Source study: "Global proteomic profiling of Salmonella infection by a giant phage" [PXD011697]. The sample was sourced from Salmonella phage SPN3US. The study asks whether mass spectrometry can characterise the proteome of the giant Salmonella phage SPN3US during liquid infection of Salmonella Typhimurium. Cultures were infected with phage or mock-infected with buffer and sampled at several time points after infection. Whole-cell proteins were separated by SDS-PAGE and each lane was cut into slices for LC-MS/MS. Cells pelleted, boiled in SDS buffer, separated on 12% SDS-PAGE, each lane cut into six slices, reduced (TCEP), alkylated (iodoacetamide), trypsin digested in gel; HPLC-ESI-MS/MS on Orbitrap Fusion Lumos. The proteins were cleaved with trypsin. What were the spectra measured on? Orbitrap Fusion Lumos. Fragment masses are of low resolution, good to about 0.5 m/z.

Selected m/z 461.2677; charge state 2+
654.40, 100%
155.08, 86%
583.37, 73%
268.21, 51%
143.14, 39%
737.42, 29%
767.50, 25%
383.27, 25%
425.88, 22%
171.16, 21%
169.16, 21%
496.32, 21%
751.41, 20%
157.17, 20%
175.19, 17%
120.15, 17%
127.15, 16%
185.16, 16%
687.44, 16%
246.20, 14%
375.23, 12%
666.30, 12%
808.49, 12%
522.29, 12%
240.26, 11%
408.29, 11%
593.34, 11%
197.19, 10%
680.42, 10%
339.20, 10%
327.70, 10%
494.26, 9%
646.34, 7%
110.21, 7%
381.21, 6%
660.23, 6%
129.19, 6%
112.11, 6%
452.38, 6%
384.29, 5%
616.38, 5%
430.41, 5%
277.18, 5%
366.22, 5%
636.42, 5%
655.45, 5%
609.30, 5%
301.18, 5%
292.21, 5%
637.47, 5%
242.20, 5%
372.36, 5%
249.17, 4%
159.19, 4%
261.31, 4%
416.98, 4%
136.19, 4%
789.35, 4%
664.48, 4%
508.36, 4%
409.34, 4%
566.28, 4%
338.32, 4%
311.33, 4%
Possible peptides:
#1 IATARYAR | 98%
Mods: none
Elemental formula: C40H68N14O11
Mass error: +1.8 ppm
Share of listed intensity explained: 22%
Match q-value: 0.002
Observed mass: 920.521 Da
Ion assignments:
ion	m/z
Imm-Y	136.19
a2 or y1-H2O	157.17
y1	175.19
b2	185.16
y2	246.20
b3-H2O	268.21
b4-H2O	339.20
precursor-H2O++	452.38
b5-NH3	496.32
y5	636.42
y6	737.42
y7	808.49